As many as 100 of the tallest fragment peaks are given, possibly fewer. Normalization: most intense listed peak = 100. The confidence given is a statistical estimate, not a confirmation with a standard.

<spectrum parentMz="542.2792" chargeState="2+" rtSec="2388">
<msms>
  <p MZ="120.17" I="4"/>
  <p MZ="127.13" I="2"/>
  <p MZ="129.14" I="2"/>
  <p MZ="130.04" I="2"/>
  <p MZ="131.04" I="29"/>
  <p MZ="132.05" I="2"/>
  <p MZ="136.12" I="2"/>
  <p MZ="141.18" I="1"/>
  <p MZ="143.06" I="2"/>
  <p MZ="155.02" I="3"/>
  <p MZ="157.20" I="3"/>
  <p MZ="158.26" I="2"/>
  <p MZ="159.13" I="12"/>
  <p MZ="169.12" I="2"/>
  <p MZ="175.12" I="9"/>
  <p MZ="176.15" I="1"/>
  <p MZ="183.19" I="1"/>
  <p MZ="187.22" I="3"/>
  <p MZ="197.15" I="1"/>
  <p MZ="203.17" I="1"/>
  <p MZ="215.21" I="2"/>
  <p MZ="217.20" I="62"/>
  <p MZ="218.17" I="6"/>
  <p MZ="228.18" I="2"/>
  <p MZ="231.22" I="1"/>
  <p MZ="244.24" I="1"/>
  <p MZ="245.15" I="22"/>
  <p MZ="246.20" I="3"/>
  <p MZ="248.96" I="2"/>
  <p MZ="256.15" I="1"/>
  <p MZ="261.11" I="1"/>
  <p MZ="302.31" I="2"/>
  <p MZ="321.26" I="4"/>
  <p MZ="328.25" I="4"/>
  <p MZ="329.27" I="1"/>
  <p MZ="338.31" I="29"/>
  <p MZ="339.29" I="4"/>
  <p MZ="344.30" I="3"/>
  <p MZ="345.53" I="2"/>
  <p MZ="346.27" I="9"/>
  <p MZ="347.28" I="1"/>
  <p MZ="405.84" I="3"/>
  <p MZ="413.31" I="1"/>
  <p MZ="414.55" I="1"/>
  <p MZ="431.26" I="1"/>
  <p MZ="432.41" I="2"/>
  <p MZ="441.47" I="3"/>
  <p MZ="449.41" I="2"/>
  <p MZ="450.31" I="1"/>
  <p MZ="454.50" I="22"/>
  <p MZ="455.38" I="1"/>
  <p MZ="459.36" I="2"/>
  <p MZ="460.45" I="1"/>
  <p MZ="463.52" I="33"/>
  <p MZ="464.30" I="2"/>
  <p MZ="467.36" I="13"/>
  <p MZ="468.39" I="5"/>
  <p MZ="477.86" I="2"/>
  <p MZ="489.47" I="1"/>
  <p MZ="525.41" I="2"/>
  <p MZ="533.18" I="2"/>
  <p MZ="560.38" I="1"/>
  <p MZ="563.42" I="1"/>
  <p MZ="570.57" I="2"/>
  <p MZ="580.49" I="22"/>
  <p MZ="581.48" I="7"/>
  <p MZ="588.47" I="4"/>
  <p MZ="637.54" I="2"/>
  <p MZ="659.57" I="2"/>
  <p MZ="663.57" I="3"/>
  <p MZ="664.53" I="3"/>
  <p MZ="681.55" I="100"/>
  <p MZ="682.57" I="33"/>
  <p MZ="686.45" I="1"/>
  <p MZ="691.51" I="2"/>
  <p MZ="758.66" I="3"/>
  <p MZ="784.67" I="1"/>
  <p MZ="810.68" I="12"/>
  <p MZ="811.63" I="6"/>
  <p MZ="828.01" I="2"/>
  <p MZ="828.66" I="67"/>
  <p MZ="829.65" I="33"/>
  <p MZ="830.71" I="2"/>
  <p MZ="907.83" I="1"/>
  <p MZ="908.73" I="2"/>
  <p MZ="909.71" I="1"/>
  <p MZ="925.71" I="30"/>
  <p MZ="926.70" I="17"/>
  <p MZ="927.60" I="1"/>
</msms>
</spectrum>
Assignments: 175.12 is y1+; 338.31 is y2+; 467.36 is y3+; 580.49 is y4+; 681.55 is y5+; 828.66 is y6+; 925.71 is y7+; 463.52 is y7++; 159.13 is b2+; 157.20 is y1-H2O+; 321.26 is y2-NH3+; 449.41 is y3-H2O+; 663.57 is y5-H2O+; 810.68 is y6-H2O+; 454.50 is y7-H2O++; 131.04 is a2+; 120.17 is F immonium; 136.12 is Y immonium; 468.39 is y3+ isotope; 581.48 is y4+ isotope; 682.57 is y5+ isotope; 829.65 is y6+ isotope; 926.70 is y7+ isotope
Peptide matches:
* SAPFTLEYR - high, 99%
Molecular formula: C50H74N12O15
Theoretical neutral mass: 1082.5397 Da
Mass error: +3.9 ppm
Intensity explained: 70%
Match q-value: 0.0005

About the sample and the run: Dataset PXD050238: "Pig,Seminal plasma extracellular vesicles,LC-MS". Source organism: Sus scrofa domesticus. Experimental condition: strain: Yorkshire; material: seminal plasma extracellular vesicles; extract: ultracentrifugation-isolated vesicles, urea lysis, FASP trypsin digest. Cleavage enzyme: trypsin. Instrument used: Orbitrap Fusion. Fragmentation used: HCD. The fragment scans are low resolution (about ±0.5 m/z).